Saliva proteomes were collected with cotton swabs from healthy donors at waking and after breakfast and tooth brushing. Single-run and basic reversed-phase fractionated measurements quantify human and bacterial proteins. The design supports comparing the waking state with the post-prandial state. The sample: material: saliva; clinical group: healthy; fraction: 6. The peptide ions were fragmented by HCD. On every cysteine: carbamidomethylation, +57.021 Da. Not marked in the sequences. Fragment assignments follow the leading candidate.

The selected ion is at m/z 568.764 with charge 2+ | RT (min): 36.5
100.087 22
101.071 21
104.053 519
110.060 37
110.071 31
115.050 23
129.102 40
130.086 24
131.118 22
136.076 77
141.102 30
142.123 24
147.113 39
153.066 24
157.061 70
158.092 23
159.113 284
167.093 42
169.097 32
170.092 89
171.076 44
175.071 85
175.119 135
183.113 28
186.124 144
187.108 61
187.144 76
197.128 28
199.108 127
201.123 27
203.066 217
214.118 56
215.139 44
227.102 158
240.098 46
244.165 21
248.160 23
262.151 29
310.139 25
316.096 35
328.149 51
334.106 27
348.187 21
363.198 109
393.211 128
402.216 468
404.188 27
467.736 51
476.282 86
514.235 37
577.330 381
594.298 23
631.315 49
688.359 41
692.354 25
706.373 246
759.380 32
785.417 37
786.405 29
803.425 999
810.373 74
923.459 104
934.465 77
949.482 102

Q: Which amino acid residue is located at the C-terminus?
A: Arginine, written R.

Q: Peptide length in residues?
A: 10 residues.

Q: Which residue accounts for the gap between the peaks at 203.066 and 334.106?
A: Measured gap 131.040 versus residue mass 131.040: a match to methionine (M).

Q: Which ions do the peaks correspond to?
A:
104.053  imm. M
158.092  y1-NH3+
175.071  a2+
175.119  y1+
187.144  int(TI-CO)
197.128  int(TI-H2O)
199.108  int(PE-CO)
203.066  b2+
215.139  int(TI)
227.102  int(PE)
262.151  y2+
310.139  int(PET-H2O)
316.096  b3-H2O+
328.149  int(PET)
334.106  b3+
363.198  y3+
393.211  y7-H2O++
402.216  y7++
467.736  y8++
476.282  y4+
577.330  y5+
688.359  y6-H2O+
706.373  y6+
785.417  y7-H2O+
786.405  y7-NH3+
803.425  y7+
934.465  y8+

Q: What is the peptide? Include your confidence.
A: SDMPETITSR (secure, 99%)

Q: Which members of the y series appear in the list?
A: y1, y2, y3, y4, y5, y6, y7 and y8.

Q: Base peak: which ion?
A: m/z 803.425: y7+, the last 7 residues (PETITSR), charge 1+.

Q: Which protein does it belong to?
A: Signal peptide peptidase (HM13, Q8TCT9), residues 64 to 73.

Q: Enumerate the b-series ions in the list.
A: b2 and b3.